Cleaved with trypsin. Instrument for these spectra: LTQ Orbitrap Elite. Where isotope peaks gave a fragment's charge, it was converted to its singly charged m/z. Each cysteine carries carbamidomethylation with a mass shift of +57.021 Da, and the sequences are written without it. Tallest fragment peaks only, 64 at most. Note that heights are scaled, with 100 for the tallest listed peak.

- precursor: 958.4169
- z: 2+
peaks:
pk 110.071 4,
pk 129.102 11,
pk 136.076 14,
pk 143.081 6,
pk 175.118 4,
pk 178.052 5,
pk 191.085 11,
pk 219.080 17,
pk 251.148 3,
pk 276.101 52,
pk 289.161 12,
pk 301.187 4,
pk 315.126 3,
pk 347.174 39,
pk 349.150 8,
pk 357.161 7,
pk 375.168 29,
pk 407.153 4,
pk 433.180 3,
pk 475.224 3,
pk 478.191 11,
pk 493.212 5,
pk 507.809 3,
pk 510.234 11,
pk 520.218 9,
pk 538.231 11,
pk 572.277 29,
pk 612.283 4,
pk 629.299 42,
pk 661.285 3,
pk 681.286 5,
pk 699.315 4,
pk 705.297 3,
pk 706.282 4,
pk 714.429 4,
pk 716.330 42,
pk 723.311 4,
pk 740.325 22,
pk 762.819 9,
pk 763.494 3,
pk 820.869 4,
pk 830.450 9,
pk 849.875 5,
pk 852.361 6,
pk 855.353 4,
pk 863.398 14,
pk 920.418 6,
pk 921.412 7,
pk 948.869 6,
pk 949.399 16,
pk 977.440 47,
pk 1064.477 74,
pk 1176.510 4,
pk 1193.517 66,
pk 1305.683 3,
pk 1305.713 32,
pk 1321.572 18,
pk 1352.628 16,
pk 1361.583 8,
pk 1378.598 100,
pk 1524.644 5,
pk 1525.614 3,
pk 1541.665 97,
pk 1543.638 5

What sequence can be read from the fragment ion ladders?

Converting the precursor at m/z 958.4169 (2+) to neutral mass gives 1914.819 Da.

Beginning at water plus a proton (19.018), read the y ions from the C-terminus:
y1 175.118: +156.100 = R
y2 289.161: +114.043 = N
y(n) 475.224: +186.063 = possibly W, or A + D, or E + G
y(n) 572.277: +97.053 = P
y(n) 629.299: +57.022 = G
y(n) 716.330: +87.031 = S
y(n) 863.398: +147.068 = F
y(n) 920.418: +57.020 = G
y(n) 977.440: +57.022 = G
y(n) 1064.477: +87.037 = S
y(n) 1193.517: +129.040 = E
y(n) 1321.572: +128.055 = Q
y(n) 1378.598: +57.026 = G
y(n) 1541.665: +163.067 = Y
From the end of the y ladder to the whole peptide (MH+): 374.16 = an open gap

b-ion series, N-terminus onward, starting at 1.007 (a proton):
b2 219.080: +218.073 = possibly A + M(+15.99), or M + S
b3 276.101: +57.021 = G
b4 375.168: +99.067 = V
b5 538.231: +163.063 = Y
b7 723.311: +185.080 = possibly A + N, or G + Q
b8 852.361: +129.050 = E

Partial sequence: [gap 218.073]GVYGQESGGFSGP[gap 186.063]NR.

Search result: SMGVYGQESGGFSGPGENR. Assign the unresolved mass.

Gap 218.073 -> SM (218.073)
Gap 186.063 -> GE (186.064)
Peptide mass: 1914.817 Da (calculated).

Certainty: confident
Fragment matches:
m/z 175.118: y1
m/z 289.161: y2
m/z 475.224: y4
m/z 572.277: y5
m/z 629.299: y6
m/z 716.330: y7
m/z 863.398: y8
m/z 920.418: y9
m/z 977.440: y10
m/z 1064.477: y11
m/z 1193.517: y12
m/z 1321.572: y13
m/z 661.285: y13++
m/z 1378.598: y14
m/z 1541.665: y15
m/z 820.869: y16++
m/z 219.080: b2
m/z 276.101: b3
m/z 375.168: b4
m/z 538.231: b5
m/z 723.311: b7
m/z 852.361: b8
m/z 1361.583: y14-NH3
m/z 681.286: y14-NH3++
m/z 1524.644: y15-NH3
m/z 762.819: y15-NH3++
m/z 357.161: b4-H2O
m/z 520.218: b5-H2O
m/z 705.297: b7-H2O
m/z 706.282: b7-NH3
m/z 191.085: a2
m/z 347.174: a4
m/z 510.234: a5
m/z 949.399: precursor-H2O++
m/z 349.150: internal-YGQ
m/z 478.191: internal-YGQE
m/z 136.076: immonium Y